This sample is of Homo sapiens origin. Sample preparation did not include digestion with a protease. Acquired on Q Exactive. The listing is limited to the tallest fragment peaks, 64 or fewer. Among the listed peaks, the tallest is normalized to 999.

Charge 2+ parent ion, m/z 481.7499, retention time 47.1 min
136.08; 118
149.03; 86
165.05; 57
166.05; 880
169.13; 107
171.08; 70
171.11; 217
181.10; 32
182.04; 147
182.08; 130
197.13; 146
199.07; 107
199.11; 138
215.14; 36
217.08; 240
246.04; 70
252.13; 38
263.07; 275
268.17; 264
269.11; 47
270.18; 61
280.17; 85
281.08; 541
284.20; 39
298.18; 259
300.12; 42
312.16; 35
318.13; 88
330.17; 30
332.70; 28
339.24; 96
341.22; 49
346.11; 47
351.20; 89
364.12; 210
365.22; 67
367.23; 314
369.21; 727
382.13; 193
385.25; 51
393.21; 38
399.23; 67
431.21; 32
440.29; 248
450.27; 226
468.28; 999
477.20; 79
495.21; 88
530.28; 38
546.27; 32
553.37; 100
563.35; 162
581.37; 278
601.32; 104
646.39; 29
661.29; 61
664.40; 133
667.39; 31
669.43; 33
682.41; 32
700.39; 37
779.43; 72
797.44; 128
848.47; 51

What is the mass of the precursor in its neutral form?
The calculation (m/z − 1.00728) × 2 returns 961.485 Da.

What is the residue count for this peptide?
The peptide has 9 residues.

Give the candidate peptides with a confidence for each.
VPTTTTVPM[Oxidation]
Confidence in the match: fairly high

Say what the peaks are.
[(166.05, "y1"), (169.13, "a2"), (197.13, "b2"), (199.11, "y2-CH4SO"), (270.18, "a3"), (280.17, "b3-H2O"), (298.18, "b3"), (399.23, "b4"), (546.27, "y5-H2O"), (601.32, "b6"), (700.39, "b7"), (779.43, "b8-H2O"), (797.44, "b8")]

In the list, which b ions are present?
b2, b3, b4, b6, b7 and b8.